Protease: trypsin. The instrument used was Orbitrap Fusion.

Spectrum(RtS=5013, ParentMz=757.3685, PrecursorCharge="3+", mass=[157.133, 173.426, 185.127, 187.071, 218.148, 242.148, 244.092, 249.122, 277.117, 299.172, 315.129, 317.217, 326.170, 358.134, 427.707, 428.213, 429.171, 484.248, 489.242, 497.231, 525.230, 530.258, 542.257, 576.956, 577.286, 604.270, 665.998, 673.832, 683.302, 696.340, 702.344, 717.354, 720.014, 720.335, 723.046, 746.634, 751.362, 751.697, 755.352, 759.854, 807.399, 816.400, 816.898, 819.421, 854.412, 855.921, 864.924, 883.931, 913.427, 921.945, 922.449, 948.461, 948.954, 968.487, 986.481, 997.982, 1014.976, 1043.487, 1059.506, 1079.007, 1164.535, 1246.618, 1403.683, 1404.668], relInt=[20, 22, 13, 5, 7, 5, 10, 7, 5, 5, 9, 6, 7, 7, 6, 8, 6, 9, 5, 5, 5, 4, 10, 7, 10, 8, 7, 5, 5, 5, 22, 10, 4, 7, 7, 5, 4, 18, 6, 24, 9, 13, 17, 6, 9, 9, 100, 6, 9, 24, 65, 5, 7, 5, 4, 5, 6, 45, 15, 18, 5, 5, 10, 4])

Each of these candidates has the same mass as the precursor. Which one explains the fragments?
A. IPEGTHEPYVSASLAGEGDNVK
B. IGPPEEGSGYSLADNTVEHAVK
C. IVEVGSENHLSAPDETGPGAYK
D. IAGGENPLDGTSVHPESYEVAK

Choice D (IAGGENPLDGTSVHPESYEVAK). b and y ions that find a matching peak: 2 for A, 2 for B, 1 for C and 20 for D.

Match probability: 0.99
Peaks accounted for:
y(2): 218.148
y(3): 317.217
y(8): 922.449
y(9): 1059.506
y(9)(2+): 530.258
y(12)(2+): 673.832
y(13): 1403.683
y(13)(2+): 702.344
y(14)(2+): 759.854
y(15)(2+): 816.400
y(16)(2+): 864.924
y(17)(2+): 921.945
y(19)(2+): 1014.976
y(20)(2+): 1043.487
y(21)(2+): 1079.007
b(2): 185.127
b(3): 242.148
b(4): 299.172
b(5): 428.213
b(6): 542.257
y(7)-H2O: 807.399
y(16)-H2O(2+): 855.921
y(17)-NH3(2+): 913.427
b(6)-NH3: 525.230
a(2): 157.133
p-H2O(3+): 751.362
p-NH3(3+): 751.697
int. GE: 187.071
int. EN: 244.092
int. AGGE: 315.129
int. PLD: 326.170
int. GGEN: 358.134
y(15)(2+) iso1: 816.898